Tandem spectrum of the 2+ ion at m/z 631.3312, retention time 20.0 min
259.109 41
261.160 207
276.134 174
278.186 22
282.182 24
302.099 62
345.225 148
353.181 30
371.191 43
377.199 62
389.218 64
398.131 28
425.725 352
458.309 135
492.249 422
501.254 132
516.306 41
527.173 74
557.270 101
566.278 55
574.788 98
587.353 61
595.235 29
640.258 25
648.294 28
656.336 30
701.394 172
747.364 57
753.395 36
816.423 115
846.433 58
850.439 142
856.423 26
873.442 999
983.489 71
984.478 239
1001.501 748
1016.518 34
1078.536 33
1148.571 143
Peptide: IFQGDNELVAR
Probability: 0.99
Mods: none | Chemical formula: C55H88N16O18 | Precursor mass error: +1.3 ppm | Share of listed intensity explained: 75% | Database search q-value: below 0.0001 | Order taken from the database: V9-R11
Peaks accounted for:
259.109 41 ?
261.160 207 b2
276.134 174 internal-FQ
278.186 22 ?
282.182 24 ?
302.099 62 ?
345.225 148 y3
353.181 30 ?
371.191 43 ?
377.199 62 ?
389.218 64 b3
398.131 28 ?
425.725 352 ?
458.309 135 y4
492.249 422 y9-H2O²⁺
501.254 132 y9²⁺
516.306 41 ?
527.173 74 ?
557.270 101 ?
566.278 55 y10-NH3²⁺
574.788 98 y10²⁺
587.353 61 y5
595.235 29 ?
640.258 25 ?
648.294 28 ?
656.336 30 ?
701.394 172 y6
747.364 57 ?
753.395 36 ?
816.423 115 y7
846.433 58 ?
850.439 142 ?
856.423 26 y8-NH3
873.442 999 y8
983.489 71 y9-H2O
984.478 239 y9-NH3
1001.501 748 y9
1016.518 34 ?
1078.536 33 ?
1148.571 143 y10

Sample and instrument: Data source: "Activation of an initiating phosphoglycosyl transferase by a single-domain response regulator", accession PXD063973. Source species: Myxococcus xanthus DK 1622. Sample details: strain: DK1622 background; material: cells. Enzymatic digestion was performed using trypsin. MS2 spectra: HCD, acquired on Orbitrap Exploris 480.